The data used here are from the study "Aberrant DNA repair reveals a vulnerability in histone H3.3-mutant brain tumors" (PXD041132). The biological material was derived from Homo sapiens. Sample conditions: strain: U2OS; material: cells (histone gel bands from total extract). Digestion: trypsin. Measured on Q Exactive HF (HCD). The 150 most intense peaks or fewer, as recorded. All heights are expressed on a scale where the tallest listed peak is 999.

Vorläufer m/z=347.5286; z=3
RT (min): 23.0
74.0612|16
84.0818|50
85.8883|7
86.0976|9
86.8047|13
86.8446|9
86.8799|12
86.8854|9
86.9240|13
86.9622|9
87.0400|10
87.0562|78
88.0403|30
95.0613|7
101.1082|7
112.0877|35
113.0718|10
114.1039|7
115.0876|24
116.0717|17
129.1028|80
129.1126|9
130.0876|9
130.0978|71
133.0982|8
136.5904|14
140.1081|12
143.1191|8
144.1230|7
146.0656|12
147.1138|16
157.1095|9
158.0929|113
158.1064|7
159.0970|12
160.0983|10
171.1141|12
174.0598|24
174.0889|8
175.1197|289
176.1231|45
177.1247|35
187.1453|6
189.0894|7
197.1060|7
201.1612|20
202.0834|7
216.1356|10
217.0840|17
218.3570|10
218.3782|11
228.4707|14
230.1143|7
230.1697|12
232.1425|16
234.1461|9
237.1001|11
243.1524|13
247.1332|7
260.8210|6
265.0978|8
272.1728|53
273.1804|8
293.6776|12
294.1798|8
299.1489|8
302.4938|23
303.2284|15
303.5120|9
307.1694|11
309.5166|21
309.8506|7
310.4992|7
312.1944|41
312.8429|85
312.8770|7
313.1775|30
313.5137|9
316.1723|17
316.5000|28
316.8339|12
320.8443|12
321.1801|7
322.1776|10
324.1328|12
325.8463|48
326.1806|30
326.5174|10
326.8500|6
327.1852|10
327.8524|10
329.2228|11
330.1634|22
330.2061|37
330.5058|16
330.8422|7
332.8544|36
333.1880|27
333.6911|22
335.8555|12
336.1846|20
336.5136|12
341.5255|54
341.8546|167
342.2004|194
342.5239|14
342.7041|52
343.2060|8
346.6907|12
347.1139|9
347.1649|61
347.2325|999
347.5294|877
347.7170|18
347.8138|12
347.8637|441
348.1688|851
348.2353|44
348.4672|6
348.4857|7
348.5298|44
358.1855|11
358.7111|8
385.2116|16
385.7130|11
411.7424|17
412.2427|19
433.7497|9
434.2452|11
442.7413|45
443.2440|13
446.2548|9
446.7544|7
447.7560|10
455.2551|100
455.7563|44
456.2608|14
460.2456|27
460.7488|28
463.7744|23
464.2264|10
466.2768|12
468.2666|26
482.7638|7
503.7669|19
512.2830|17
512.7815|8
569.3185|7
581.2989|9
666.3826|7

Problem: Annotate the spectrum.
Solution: T immonium (74.0612), a1 (87.0562), R-NH3 immonium (112.0877), R immonium (129.1126), y2^2 (136.5904), y1-H2O (157.1095), y1-NH3 (158.0929), y1-NH3+i (159.0970), a2 (174.0889), y1 (175.1197), y1+i (176.1231), b2 (202.0834), y6^3 (228.4707), y4^2 (243.1524), y2 (272.1728), y5^2 (293.6776), y5^2+i (294.1798), y8^3 (309.5166), y8^3+i (309.8506), p-H2O^3 (341.5255), p-NH3^3 (341.8546), y6^2 (342.2004), y6^2+i (342.7041), y6^2+2i (343.2060), p^3 (347.5294), p^3+i (347.8637), b3 (358.1855), b7^2 (385.2116), b7^2+i (385.7130), y7-NH3^2 (411.7424), y8-NH3^2 (455.2551), y8-NH3^2+i (455.7563), y8-NH3^2+2i (456.2608), y8^2 (463.7744), y4-NH3 (468.2666), y5-NH3 (569.3185), y6-NH3 (666.3826)

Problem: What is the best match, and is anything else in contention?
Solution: {"NSRPTGRPR": "secure"}